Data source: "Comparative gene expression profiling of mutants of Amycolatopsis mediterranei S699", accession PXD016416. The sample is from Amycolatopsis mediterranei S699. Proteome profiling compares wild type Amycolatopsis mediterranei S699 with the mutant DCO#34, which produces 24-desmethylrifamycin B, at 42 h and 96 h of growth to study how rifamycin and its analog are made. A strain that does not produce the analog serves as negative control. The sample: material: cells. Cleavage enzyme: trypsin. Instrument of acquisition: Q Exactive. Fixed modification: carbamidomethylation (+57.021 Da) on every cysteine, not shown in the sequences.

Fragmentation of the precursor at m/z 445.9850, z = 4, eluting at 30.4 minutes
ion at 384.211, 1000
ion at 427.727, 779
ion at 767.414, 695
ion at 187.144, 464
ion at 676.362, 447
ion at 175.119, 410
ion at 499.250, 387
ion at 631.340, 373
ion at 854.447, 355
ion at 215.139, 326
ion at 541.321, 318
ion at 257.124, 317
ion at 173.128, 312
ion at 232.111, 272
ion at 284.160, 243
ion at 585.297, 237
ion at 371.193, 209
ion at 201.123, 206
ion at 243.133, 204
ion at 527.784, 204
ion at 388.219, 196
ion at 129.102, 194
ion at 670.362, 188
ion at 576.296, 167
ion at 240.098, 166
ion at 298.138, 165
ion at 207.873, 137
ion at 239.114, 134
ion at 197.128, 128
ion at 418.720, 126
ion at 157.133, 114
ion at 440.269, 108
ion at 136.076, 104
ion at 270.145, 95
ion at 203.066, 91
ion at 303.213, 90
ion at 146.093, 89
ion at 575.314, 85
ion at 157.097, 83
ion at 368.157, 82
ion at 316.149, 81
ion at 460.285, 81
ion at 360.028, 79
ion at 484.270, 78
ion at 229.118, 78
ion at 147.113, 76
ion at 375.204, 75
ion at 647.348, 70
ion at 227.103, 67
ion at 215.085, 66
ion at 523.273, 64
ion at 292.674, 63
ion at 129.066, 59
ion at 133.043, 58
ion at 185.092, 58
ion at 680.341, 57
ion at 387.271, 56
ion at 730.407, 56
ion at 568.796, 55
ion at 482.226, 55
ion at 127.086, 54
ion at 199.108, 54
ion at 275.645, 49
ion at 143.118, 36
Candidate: LEQQIDSLSPETHKR (firm)
Theoretical neutral mass: 1779.9115 Da; Mass error: -0.4 ppm; Matched intensity: 65%; Bond coverage: 13 of 14; Precursor neutral mass: 1779.911 Da
Peak annotations:
ion at 384.211, 1000 (y(6)++)
ion at 427.727, 779 (y(7)++)
ion at 767.414, 695 (y(6)+)
ion at 187.144, 464 (unassigned)
ion at 676.362, 447 (unassigned)
ion at 175.119, 410 (y(1)+)
ion at 499.250, 387 (b(4)+)
ion at 631.340, 373 (unassigned)
ion at 854.447, 355 (y(7)+)
ion at 215.139, 326 (a(2)+)
ion at 541.321, 318 (y(4)+)
ion at 257.124, 317 (int(QQ))
ion at 173.128, 312 (int(SL-CO))
ion at 232.111, 272 (unassigned)
ion at 284.160, 243 (unassigned)
ion at 585.297, 237 (y(10)++)
ion at 371.193, 209 (b(3)+)
ion at 201.123, 206 (int(SL))
ion at 243.133, 204 (b(2)+)
ion at 527.784, 204 (y(9)++)
ion at 388.219, 196 (unassigned)
ion at 129.102, 194 (unassigned)
ion at 670.362, 188 (y(5)+)
ion at 576.296, 167 (y(10)-H2O++)
ion at 240.098, 166 (unassigned)
ion at 298.138, 165 (int(IDS-H2O))
ion at 207.873, 137 (unassigned)
ion at 239.114, 134 (int(TH))
ion at 197.128, 128 (unassigned)
ion at 418.720, 126 (y(7)-H2O++)
ion at 157.133, 114 (unassigned)
ion at 440.269, 108 (y(3)+)
ion at 136.076, 104 (unassigned)
ion at 270.145, 95 (unassigned)
ion at 203.066, 91 (int(DS))
ion at 303.213, 90 (y(2)+)
ion at 146.093, 89 (unassigned)
ion at 575.314, 85 (unassigned)
ion at 157.097, 83 (int(SP-CO))
ion at 368.157, 82 (int(ETH))
ion at 316.149, 81 (int(IDS))
ion at 460.285, 81 (unassigned)
ion at 360.028, 79 (unassigned)
ion at 484.270, 78 (y(8)++)
ion at 229.118, 78 (int(ID))
ion at 147.113, 76 (unassigned)
ion at 375.204, 75 (y(6)-H2O++)
ion at 647.348, 70 (unassigned)
ion at 227.103, 67 (int(PE))
ion at 215.085, 66 (unassigned)
ion at 523.273, 64 (unassigned)
ion at 292.674, 63 (unassigned)
ion at 129.066, 59 (unassigned)
ion at 133.043, 58 (unassigned)
ion at 185.092, 58 (int(SP))
ion at 680.341, 57 (unassigned)
ion at 387.271, 56 (unassigned)
ion at 730.407, 56 (unassigned)
ion at 568.796, 55 (unassigned)
ion at 482.226, 55 (b(4)-NH3+)
ion at 127.086, 54 (unassigned)
ion at 199.108, 54 (int(PE-CO))
ion at 275.645, 49 (unassigned)
ion at 143.118, 36 (unassigned)